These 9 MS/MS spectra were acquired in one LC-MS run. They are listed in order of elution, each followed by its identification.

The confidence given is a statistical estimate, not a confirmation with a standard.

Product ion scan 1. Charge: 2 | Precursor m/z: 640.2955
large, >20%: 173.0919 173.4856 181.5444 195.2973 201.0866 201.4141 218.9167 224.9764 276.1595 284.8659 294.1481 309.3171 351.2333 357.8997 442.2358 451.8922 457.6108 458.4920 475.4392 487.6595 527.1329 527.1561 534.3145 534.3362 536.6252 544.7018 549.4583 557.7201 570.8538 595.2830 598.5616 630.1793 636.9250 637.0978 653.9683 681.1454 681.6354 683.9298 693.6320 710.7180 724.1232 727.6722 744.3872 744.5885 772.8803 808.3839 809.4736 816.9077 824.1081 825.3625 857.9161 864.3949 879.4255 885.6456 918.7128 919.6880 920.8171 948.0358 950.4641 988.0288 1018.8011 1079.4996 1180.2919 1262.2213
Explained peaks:
| m/z | ion |
|---|---|
| 173.0919 | a2 |
| 201.0866 | b2 |
| 294.1481 | y2 |
| 744.3872 | y8-CH4SO |
| 808.3839 | y8 |
| 879.4255 | y9 |
| 950.4641 | y10 |
| 1079.4996 | y11 |
Potential peptides:
1. AEEAATEAAAAM[+15.9949]K | highly likely
Bond coverage: 5 of 12 | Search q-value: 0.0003 | Protein match: Uncharacterized protein (CHLRE_06g283800v5, A0A2K3DPU1)

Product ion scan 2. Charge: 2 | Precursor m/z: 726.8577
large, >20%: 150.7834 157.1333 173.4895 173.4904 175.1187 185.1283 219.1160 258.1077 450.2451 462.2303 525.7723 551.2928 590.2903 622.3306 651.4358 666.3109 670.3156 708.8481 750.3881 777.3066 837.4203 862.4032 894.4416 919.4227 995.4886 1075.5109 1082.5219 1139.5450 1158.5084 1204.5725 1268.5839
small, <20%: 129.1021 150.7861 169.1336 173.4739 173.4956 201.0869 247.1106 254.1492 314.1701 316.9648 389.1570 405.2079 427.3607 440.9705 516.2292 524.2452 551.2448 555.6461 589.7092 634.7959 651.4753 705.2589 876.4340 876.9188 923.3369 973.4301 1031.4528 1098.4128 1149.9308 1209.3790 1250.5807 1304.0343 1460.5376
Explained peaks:
| m/z | ion |
|---|---|
| 157.1333 | a2 |
| 175.1187 | y1 |
| 185.1283 | b2 |
| 258.1077 | int(AEG) |
| 314.1701 | b3 |
| 450.2451 | y3 |
| 551.2928 | y4 |
| 622.3306 | y5 |
| 634.7959 | y12^2 |
| 670.3156 | y13^2 |
| 750.3881 | y6 |
| 837.4203 | y7 |
| 876.4340 | y8-H2O |
| 894.4416 | y8 |
| 995.4886 | y9 |
| 1082.5219 | y10 |
| 1139.5450 | y11 |
| 1250.5807 | y12-H2O |
| 1268.5839 | y12 |
Potential peptides:
1. IAEGSTGSQATFQR | almost certain
Bond coverage: 12 of 13 | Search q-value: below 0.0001 | Protein match: V-type proton ATPase subunit G (CHLRE_11g468550v5, A8JC42)
Probable co-eluting peptide: M[+15.9949]VGESQEPVGAGVGGSQQGGSNK [z=3] - b2 247.1106, y4 405.2079, y5 462.2303, y6 590.2903, b7 777.3066, y9 862.4032, y10 919.4227, b9 973.4301, y12 1075.5109, b12 1158.5084

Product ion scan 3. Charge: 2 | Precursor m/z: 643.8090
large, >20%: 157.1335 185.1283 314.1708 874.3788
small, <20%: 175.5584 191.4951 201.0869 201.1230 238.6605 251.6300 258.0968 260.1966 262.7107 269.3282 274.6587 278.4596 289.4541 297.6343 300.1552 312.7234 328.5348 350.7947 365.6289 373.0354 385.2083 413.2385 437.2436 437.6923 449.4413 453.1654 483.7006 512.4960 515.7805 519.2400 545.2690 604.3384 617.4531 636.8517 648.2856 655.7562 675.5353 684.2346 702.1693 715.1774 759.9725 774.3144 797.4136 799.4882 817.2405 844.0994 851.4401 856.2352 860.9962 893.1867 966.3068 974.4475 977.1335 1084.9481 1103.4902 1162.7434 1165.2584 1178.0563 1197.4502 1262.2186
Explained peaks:
| m/z | ion |
|---|---|
| 157.1335 | a2 |
| 185.1283 | b2 |
| 201.0869 | int(AE) |
| 300.1552 | int(AEV) |
| 314.1708 | b3 |
| 413.2385 | b4 |
| 437.6923 | y8^2 |
| 519.2400 | y5 |
| 648.2856 | y6 |
| 874.3788 | y8 |
Potential peptides:
1. LAEVPEEGAEDK | highly likely
Bond coverage: 5 of 11 | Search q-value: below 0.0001 | Protein match: THUMP domain-containing protein (CHLRE_14g629550v5, A0A2K3CYK3)

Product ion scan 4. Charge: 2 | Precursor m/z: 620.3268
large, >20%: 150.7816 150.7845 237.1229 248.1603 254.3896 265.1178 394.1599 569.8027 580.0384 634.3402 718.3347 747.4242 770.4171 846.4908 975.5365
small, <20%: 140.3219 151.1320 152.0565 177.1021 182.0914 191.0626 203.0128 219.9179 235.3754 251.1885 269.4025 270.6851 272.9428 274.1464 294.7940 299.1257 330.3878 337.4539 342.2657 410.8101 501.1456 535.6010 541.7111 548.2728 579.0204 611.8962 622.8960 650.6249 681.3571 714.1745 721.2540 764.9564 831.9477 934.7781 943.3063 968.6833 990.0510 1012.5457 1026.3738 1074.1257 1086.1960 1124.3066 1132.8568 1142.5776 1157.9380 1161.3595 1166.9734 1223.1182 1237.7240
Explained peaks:
| m/z | ion |
|---|---|
| 237.1229 | a2 |
| 248.1603 | y2 |
| 265.1178 | b2 |
| 394.1599 | b3 |
| 569.8027 | y9^2 |
| 634.3402 | y5 |
| 747.4242 | y6 |
| 846.4908 | y7 |
| 975.5365 | y8 |
Potential peptides:
1. TYEVLKEETK | almost certain
Bond coverage: 6 of 9 | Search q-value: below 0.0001

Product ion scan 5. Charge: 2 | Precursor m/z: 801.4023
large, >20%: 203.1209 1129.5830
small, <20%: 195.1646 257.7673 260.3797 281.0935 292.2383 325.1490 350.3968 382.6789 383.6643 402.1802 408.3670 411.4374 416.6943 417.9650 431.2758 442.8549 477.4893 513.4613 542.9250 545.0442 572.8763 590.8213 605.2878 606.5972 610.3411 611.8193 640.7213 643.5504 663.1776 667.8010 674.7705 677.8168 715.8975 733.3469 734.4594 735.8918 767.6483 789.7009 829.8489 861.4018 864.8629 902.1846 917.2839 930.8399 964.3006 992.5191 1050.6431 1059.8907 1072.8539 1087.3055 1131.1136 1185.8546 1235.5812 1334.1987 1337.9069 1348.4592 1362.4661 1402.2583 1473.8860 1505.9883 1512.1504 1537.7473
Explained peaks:
| m/z | ion |
|---|---|
| 203.1209 | a2 |
| 402.1802 | b4 |
| 605.2878 | y5 |
| 733.3469 | y6 |
| 1129.5830 | y10 |
Potential peptides:
1. MVNGAPVTVQAEETR | highly likely
Bond coverage: 4 of 14 | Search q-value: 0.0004 | Protein match: Calcium/calmodulin-dependent protein kinase II association-domain domain-containing protein (CHLRE_07g327350v5, A0A2K3DJN8)

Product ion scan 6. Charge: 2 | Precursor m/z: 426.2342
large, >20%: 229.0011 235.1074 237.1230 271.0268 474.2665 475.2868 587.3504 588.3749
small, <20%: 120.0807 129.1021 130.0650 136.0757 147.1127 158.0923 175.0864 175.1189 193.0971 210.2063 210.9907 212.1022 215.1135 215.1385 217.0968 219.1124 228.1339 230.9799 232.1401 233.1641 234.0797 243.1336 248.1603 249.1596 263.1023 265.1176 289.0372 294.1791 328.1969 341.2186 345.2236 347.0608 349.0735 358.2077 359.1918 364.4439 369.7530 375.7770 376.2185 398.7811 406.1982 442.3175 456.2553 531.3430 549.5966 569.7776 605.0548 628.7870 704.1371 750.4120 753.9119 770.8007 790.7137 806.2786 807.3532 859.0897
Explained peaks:
| m/z | ion |
|---|---|
| 136.0757 | immonium Y |
| 158.0923 | y1-NH3 |
| 175.1189 | y1 |
| 215.1135 | y2-NH3 |
| 215.1385 | int(IE-CO) |
| 232.1401 | y2 |
| 237.1230 | a2 |
| 243.1336 | int(IE) |
| 265.1176 | b2 |
| 294.1791 | y5^2 |
| 328.1969 | y3-NH3 |
| 345.2236 | y3 |
| 406.1982 | int(YIE) |
| 456.2553 | y4-H2O |
| 474.2665 | y4 |
| 587.3504 | y5 |
| 750.4120 | y6 |
Potential peptides:
1. TYIELGR | almost certain
Bond coverage: 6 of 6 | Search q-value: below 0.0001 | Protein match: Uncharacterized protein (CHLRE_06g249750v5, A0A2K3DLW7)

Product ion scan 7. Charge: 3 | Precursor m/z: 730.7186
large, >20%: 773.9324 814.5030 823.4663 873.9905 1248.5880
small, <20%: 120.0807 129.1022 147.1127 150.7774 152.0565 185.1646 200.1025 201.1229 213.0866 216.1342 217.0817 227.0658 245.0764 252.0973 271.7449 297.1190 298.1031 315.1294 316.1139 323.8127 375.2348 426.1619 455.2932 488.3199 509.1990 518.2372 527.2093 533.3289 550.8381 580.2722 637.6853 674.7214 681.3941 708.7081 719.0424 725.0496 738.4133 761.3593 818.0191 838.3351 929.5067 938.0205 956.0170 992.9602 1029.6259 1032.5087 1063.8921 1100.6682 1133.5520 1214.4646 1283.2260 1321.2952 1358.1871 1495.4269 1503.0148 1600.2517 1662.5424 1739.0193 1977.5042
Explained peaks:
| m/z | ion |
|---|---|
| 120.0807 | immonium F |
| 129.1022 | y1-H2O |
| 147.1127 | y1 |
| 200.1025 | int(AQ) |
| 201.1229 | int(TV) |
| 216.1342 | int(SK) |
| 217.0817 | a2 |
| 227.0658 | b2-H2O |
| 245.0764 | b2 |
| 298.1031 | b3-H2O |
| 315.1294 | int(DAQ) |
| 316.1139 | b3 |
| 426.1619 | b4-H2O |
| 527.2093 | b5-H2O |
| 533.3289 | y5 |
| 550.8381 | y11^2 |
| 681.3941 | y13^2 |
| 725.0496 | prec-NH3^3 |
| 738.4133 | y14^2 |
| 773.9324 | y15^2 |
| 814.5030 | y8 |
| 823.4663 | y16^2 |
| 873.9905 | y17^2 |
| 929.5067 | y18-NH3^2 |
| 938.0205 | y18^2 |
| 1029.6259 | y10 |
| 1100.6682 | y11 |
Potential peptides:
1. EDAQTVANNFASKPLATATIK | almost certain
Bond coverage: 12 of 20 | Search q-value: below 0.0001

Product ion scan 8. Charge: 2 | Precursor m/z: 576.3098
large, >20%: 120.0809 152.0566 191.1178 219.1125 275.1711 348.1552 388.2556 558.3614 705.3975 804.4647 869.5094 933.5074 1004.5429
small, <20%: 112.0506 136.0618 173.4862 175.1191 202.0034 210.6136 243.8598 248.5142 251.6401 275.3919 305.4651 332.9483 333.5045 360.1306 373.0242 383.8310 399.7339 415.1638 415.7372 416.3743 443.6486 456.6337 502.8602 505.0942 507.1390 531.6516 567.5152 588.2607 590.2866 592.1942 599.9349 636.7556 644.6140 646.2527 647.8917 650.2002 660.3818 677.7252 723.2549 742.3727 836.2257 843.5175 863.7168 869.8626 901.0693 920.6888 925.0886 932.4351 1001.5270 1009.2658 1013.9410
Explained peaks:
| m/z | ion |
|---|---|
| 120.0809 | immonium F |
| 191.1178 | a2 |
| 219.1125 | b2 |
| 275.1711 | y3 |
| 348.1552 | b3 |
| 388.2556 | y4 |
| 558.3614 | y6 |
| 705.3975 | y7 |
| 804.4647 | y8 |
| 869.5094 | y9-CH4SO |
| 933.5074 | y9 |
| 1004.5429 | y10 |
Potential peptides:
1. FAEVM[+15.9949]GLLGAK | almost certain
Bond coverage: 7 of 10 | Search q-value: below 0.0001 | Protein match: 3-phosphoshikimate 1-carboxyvinyltransferase (CHLRE_03g181300v5, A8JH48)

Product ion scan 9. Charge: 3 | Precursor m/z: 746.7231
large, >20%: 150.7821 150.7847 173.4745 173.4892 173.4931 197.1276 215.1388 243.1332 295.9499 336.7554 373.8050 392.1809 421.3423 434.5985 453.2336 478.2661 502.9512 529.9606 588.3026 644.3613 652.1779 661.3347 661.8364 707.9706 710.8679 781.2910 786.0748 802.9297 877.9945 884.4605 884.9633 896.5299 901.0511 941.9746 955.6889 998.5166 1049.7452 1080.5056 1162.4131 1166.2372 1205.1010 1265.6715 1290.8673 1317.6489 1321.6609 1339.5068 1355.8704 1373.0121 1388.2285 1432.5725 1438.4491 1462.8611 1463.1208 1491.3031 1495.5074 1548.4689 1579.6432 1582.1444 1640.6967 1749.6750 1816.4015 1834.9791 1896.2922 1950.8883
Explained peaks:
| m/z | ion |
|---|---|
| 215.1388 | a2 |
| 243.1332 | b2 |
| 392.1809 | int(LDY) |
| 453.2336 | b4-H2O |
| 644.3613 | y6 |
| 661.3347 | y12^2 |
| 661.8364 | y12^2 isotope |
| 710.8679 | y13^2 |
| 802.9297 | y15^2 |
| 884.4605 | y16^2 |
| 884.9633 | y16^2 isotope |
| 941.9746 | y17^2 |
| 998.5166 | y18^2 |
| 1321.6609 | y12 |
Potential peptides:
1. ELLDYLAVSDAEFKPDLTAK | highly likely
Bond coverage: 7 of 19 | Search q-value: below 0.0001 | Protein match: AP-1 complex subunit gamma (CHLRE_16g676650v5, A0A2K3CVC5)

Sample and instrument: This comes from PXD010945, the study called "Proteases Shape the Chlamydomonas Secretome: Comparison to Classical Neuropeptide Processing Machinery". The sample was sourced from Chlamydomonas reinhardtii. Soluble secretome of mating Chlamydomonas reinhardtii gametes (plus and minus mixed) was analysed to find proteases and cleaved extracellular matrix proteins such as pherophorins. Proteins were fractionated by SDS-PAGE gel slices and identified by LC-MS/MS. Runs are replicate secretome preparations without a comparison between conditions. Conditions of this sample: material: soluble secretome of mating gametes; extract: SDS-PAGE gel slice, tryptic digest. Protease used: trypsin. Spectra from Orbitrap Fusion.